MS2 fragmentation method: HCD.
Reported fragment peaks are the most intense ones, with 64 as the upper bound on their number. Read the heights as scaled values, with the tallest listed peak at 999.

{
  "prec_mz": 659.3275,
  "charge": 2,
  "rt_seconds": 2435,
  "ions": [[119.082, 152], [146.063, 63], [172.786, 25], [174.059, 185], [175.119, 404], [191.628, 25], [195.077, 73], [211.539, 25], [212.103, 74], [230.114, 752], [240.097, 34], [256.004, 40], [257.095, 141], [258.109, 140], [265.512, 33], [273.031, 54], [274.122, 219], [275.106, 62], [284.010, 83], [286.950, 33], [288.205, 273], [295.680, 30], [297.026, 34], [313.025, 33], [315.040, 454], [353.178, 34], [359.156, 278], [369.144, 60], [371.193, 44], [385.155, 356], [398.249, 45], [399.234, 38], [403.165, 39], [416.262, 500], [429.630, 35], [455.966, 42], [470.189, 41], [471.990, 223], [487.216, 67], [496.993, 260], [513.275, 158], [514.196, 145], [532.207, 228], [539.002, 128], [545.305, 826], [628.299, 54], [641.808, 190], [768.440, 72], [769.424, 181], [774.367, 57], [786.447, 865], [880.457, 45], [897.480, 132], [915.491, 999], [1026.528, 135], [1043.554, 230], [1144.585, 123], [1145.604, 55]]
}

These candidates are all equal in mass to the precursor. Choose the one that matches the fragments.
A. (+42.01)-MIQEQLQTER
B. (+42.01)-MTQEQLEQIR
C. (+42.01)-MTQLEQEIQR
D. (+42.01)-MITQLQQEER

Answer: B

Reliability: near certain, 99%
Peak annotations:
a1: 146.063
b1: 174.059
y1: 175.119
int(TQ-H2O): 212.103
int(TQ): 230.114
int(QE-H2O): 240.097
b2-H2O: 257.095
int(QE): 258.109
b2: 275.106
y2: 288.205
int(TQE): 359.156
int(EQL): 371.193
b3-H2O: 385.155
y3-H2O: 398.249
y3-NH3: 399.234
b3: 403.165
y3: 416.262
int(TQEQ): 487.216
y8-H2O++: 513.275
b4-H2O: 514.196
b4: 532.207
y4: 545.305
y6-H2O: 768.440
y6-NH3: 769.424
y6: 786.447
y7-H2O: 897.480
y7: 915.491
y8-NH3: 1026.528
y8: 1043.554